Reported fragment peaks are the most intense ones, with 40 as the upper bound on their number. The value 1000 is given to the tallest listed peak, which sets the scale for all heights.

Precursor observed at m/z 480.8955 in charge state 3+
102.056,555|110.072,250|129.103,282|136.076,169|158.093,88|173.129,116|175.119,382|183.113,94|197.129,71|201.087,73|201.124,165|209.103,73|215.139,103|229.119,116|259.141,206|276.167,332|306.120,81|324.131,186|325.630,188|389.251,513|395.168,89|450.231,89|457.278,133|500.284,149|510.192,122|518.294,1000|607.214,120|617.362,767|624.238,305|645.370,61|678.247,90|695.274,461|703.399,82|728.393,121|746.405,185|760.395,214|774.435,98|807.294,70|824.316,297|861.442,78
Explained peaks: 175.12 y1 +R; 276.17 y2 +T; 389.25 y3 +I; 518.29 y4 +E; 617.36 y5 +V; 746.41 y6 +E; 324.13 b3 +ADH; 395.17 b4 +A; 510.19 b5 +D; 624.24 b6 +N; 695.27 b7 +A; 824.32 b8 +E; 158.09 y1-NH3; 259.14 y2-NH3; 500.28 y4-H2O; 728.39 y6-H2O; 306.12 b3-H2O; 607.21 b6-NH3; 678.25 b7-NH3; 807.29 b8-NH3; 197.13 int. IT-H2O; 201.09 int. AE; 201.12 int. EV-CO; 209.10 int. HA; 215.14 int. IT; 229.12 int. EV; 102.06 E immonium; 110.07 H immonium
Peptide matches:
* ADHADNAEVEITR	firm, 99%
Modified residues: none
Formula: C58H93N19O24
Monoisotopic mass: 1439.6641 Da
Error: +0.4 ppm
Cleavages seen: 10 of 12
Precursor neutral mass: 1439.665 Da

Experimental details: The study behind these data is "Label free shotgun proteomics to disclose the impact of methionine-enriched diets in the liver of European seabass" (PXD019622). Sample origin: Dicentrarchus labrax. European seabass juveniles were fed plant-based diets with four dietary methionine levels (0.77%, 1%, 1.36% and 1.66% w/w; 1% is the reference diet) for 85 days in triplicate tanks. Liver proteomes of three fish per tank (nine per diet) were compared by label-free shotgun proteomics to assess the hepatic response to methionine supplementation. Experimental condition: material: liver; time: 85 days of feeding. Cleavage enzyme: trypsin. Which instrument? Q Exactive.